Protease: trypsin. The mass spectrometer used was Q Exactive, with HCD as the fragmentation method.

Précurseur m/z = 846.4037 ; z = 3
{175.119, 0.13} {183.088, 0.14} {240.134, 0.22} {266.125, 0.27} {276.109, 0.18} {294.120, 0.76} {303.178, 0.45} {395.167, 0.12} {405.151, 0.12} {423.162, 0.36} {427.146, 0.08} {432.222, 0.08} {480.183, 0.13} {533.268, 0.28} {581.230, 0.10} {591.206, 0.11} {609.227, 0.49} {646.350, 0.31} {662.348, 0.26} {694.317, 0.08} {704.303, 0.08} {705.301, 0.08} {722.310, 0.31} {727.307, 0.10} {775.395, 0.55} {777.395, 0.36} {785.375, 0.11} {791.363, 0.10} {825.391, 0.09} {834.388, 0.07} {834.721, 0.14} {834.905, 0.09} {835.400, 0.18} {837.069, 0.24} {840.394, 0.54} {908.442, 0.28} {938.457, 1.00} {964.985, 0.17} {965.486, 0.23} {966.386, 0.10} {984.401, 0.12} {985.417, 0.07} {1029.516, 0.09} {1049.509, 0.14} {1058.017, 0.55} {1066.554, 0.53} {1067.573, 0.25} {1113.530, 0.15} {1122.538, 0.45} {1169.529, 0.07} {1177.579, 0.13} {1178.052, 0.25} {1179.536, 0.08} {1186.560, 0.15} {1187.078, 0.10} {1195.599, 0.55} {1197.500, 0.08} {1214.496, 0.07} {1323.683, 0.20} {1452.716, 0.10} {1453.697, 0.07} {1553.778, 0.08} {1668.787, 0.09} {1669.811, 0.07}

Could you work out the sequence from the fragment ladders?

With a charge of 3+, the precursor at m/z 846.4037 amounts to 2536.189 Da as a neutral molecule.

y ladder (C-terminus first), start = water + proton (19.018):
y1 175.119: +156.101 = R
y2 303.178: +128.059 = Q
y3 432.222: +129.044 = E
y4 533.268: +101.046 = T
y5 646.350: +113.082 = L/I
y6 775.395: +129.045 = E
y7 938.457: +163.062 = Y
y8 1066.554: +128.097 = K
y9 1195.599: +129.045 = E
y10 1323.683: +128.084 = K
y12 1553.778: +230.095 = a gap that could be E + T, or M + V
From the final y ion to the full peptide (MH+): 983.42 = residues left unassigned

Start at 1.007 (a proton) and follow the b series from the N-terminus:
b 294.120: +293.113 = residues left unassigned
b 423.162: +129.042 = E
b 480.183: +57.021 = G
b 609.227: +129.044 = E
b 722.310: +113.083 = L/I
b 984.401: +262.091 = a gap that could be D + F, or M + M
b 1214.496: +230.095 = a gap that could be E + T, or M + V

From these steps alone: [293.113 Da]EGEL[262.091 Da][230.095 Da]KEKYELTEQR. Mass does not tell L from I, so L stands for either.

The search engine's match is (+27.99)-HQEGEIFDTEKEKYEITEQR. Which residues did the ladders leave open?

293.113: (+27.99)-HQ, 293.112 by calculation
262.091: FD, 262.095 by calculation
230.095: TE, 230.090 by calculation
Total: 2536.172 Da calculated, 2536.189 Da from the precursor.

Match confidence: high, 90%
Interpreted peaks: 175.119 [y1], 266.125 [a2], 276.109 [b2-H2O], 294.120 [b2], 303.178 [y2], 395.167 [a3], 405.151 [b3-H2O], 423.162 [b3], 432.222 [y3], 480.183 [b4], 533.268 [y4], 581.230 [a5], 609.227 [b5], 646.350 [y5], 662.348 [y10^2], 694.317 [a6], 704.303 [b6-H2O], 722.310 [b6], 775.395 [y6], 777.395 [y12^2], 791.363 [b13-H2O^2], 834.905 [y13^2], 835.400 [y13^2 M+1], 840.394 [prec-H2O^3], 908.442 [y14^2], 938.457 [y7], 964.985 [y15^2], 965.486 [y15^2 M+1], 984.401 [b8], 1058.017 [y17^2], 1066.554 [y8], 1113.530 [y18-H2O^2], 1122.538 [y18^2], 1177.579 [y9-H2O], 1178.052 [y19-NH3^2], 1186.560 [y19^2], 1195.599 [y9], 1214.496 [b10], 1323.683 [y10], 1553.778 [y12]